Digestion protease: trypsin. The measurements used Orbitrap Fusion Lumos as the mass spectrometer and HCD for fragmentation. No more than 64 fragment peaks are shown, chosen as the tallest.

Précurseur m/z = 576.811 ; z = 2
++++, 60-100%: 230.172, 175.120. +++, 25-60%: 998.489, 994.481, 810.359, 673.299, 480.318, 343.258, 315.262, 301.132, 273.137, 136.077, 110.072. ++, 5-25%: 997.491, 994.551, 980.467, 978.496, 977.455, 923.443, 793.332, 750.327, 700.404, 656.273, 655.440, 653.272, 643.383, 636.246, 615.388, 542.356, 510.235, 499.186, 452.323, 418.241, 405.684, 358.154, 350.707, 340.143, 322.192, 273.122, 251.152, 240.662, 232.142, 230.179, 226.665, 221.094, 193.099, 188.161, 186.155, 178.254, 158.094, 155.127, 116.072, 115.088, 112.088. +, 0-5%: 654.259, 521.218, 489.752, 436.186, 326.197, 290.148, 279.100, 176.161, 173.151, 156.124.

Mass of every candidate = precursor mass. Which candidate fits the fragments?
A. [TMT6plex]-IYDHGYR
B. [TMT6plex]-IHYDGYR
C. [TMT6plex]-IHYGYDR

The answer is C, [TMT6plex]-IHYGYDR. Tally of matched b and y ions: 6 for A, 10 for B and 13 for C.

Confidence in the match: 99%
Annotated peaks: 110.072 -> immonium H, 112.088 -> immonium R-NH3, 136.077 -> immonium Y, 158.094 -> y1-NH3, 175.120 -> y1, 193.099 -> YG-CO internal, 221.094 -> YG internal, 230.172 -> cleaved tag, 273.122 -> y2-NH3, 273.137 -> HY-CO internal, 279.100 -> YD internal, 290.148 -> y2, 301.132 -> HY internal, 315.262 -> a1, 343.258 -> b1, 350.707 -> b4^2, 358.154 -> HYG internal, 405.684 -> y6^2, 436.186 -> y3-NH3, 452.323 -> a2, 480.318 -> b2, 489.752 -> b6^2, 499.186 -> YGYD internal, 510.235 -> y4, 521.218 -> HYGY internal, 615.388 -> a3, 643.383 -> b3, 656.273 -> y5-NH3, 673.299 -> y5, 700.404 -> b4, 793.332 -> y6-NH3, 810.359 -> y6, 978.496 -> b6